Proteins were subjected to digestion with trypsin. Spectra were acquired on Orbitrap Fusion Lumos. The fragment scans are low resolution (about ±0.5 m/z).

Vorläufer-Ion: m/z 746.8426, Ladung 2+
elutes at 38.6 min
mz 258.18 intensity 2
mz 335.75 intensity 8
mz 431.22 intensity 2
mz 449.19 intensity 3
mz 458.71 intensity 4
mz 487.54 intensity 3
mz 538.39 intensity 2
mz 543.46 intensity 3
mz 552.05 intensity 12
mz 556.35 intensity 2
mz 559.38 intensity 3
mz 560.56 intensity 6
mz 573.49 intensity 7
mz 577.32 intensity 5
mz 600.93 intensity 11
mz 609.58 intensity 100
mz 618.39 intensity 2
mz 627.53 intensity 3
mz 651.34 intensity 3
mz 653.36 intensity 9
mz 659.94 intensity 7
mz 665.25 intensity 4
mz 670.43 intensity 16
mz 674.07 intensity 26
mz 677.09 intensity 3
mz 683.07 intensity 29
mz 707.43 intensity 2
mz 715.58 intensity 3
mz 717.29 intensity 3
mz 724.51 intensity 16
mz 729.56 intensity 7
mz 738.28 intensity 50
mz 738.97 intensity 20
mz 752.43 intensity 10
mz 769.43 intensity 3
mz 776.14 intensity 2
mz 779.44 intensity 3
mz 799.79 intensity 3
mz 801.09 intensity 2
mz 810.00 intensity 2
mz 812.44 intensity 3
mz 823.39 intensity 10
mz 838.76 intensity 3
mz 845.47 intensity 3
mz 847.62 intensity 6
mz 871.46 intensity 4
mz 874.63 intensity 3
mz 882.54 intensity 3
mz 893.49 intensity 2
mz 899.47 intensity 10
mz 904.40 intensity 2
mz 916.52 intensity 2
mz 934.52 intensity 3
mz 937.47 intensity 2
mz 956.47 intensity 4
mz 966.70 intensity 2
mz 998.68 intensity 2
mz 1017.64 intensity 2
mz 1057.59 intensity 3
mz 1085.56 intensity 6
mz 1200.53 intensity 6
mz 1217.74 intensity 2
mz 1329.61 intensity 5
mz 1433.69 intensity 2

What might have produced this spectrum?
RRQNDVFGEDEQ (very high)

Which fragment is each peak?
b10(2+) 609.58
p-H2O(2+) 738.28
b11(2+) 674.07
y6 724.51
b5 670.43
b9(2+) 552.05
b7-NH3 899.47
b6-NH3 752.43
y7 823.39
b5-NH3 653.36
b9-NH3 1085.56
b10-NH3 1200.53
y5 577.32
b11-NH3 1329.61
b8-NH3 956.47
b6 769.43
y5-H2O 559.38
b4-NH3 538.39
y2-H2O 258.18
b10 1217.74
b7 916.52